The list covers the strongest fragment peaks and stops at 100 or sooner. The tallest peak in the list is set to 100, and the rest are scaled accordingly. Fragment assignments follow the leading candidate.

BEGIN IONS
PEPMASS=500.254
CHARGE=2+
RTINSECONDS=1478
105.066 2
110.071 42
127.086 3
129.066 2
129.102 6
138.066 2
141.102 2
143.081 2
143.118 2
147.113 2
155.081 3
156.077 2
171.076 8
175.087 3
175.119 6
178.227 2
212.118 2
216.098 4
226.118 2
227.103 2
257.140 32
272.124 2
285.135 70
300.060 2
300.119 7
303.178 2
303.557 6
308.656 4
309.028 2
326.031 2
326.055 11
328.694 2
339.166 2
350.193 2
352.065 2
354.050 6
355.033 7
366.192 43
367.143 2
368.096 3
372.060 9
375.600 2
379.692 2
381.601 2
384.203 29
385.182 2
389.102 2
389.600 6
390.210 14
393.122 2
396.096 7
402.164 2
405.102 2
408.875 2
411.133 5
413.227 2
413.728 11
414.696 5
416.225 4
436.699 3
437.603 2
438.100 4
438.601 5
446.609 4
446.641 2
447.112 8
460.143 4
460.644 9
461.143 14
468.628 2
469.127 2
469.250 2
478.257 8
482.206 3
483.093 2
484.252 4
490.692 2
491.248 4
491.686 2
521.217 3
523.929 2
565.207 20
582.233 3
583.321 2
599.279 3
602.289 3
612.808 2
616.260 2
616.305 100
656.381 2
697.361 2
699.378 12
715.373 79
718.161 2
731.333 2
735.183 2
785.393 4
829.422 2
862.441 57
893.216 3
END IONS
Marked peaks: y_1 +R = 175.119; y_4 +AGS = 390.210; y_6 +PE = 616.305; y_6^2 = 308.656; y_7 +V = 715.373; y_8 +F = 862.441; b_2 +HF = 285.135; b_3 +V = 384.203; y_6-17 = 599.279; y_7-18 = 697.361; b_3-18 = 366.192; a_2 = 257.140; parent-18^2 = 491.248; AG internal = 129.066; AGS internal = 216.098; PE internal = 227.103; imm H = 110.071
Best match: HFVPEAGSR
Probability correct: 0.98
Mods: none; Calculated mass: 998.4934 Da; Bond coverage: 5 of 8; Measured neutral mass: 998.493 Da; Order not shown by the fragments: P4-E5, A6-S8

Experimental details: Sample source (organism): Homo sapiens. Digestion: trypsin. Peptides were fragmented with HCD and the spectra were recorded on Orbitrap Fusion Lumos.